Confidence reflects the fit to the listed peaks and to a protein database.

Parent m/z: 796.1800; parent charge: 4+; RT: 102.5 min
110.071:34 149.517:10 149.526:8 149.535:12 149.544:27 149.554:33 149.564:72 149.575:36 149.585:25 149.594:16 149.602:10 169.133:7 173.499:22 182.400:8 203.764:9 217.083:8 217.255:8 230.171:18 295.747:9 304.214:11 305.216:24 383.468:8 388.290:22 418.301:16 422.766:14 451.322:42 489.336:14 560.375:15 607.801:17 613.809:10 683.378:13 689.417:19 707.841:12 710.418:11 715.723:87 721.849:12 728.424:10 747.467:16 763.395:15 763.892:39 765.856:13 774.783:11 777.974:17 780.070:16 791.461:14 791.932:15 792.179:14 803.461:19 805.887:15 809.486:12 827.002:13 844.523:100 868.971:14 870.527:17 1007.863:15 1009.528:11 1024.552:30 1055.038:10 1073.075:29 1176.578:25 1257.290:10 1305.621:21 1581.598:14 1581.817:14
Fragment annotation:
| m/z | ion |
|---|---|
| 451.322 | y1 +K(tmtpro) |
| 747.467 | y4 +PAQ |
| 844.523 | y5 +P |
| 422.766 | y5²⁺ |
| 827.002 | y9²⁺ |
| 870.527 | y10²⁺ +S |
| 418.301 | b1 +(tmtpro)-I |
| 489.336 | b2 +A |
| 560.375 | b3 +A |
| 689.417 | b4 +E |
| 803.461 | b5 +N |
| 1176.578 | b8 +EED |
| 1305.621 | b9 +E |
| 721.849 | b10²⁺ +H |
| 780.070 | b15³⁺ |
| 805.887 | b12-H2O²⁺ |
| 791.932 | precursor-NH3⁴⁺ |
| 710.418 | internal NYK(tmtpro) |
| 809.486 | internal VNYK(tmtpro) |
| 110.071 | immonium H |
| 305.216 | whole tag |
| 792.179 | precursor-NH3⁴⁺+i |
Possible sequences:
  (tmtpro)-IAAENEEDEHSVNYK(tmtpro)PPAQK(tmtpro) (secure, 99%)
Molecular formula: C121[13C]21H224N30[15N]6O45
Calculated monoisotopic mass: 3180.6873 Da
Precursor error: +1.1 ppm
Intensity explained: 38%
Bonds covered: 12 of 19
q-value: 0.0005
Source protein: Rho GDP-dissociation inhibitor 1 (Arhgdia, Q99PT1)
Organism: Mus musculus
Neutral mass: 3180.691 Da
Order not shown by the fragments: E6-D8, V12-K15, P17-Q19

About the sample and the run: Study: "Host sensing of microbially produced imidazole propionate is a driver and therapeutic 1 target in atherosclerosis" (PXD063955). The sample is from Mus musculus. Proteolysis was carried out with trypsin. Spectra were acquired by HCD fragmentation; the instrument was Orbitrap Fusion.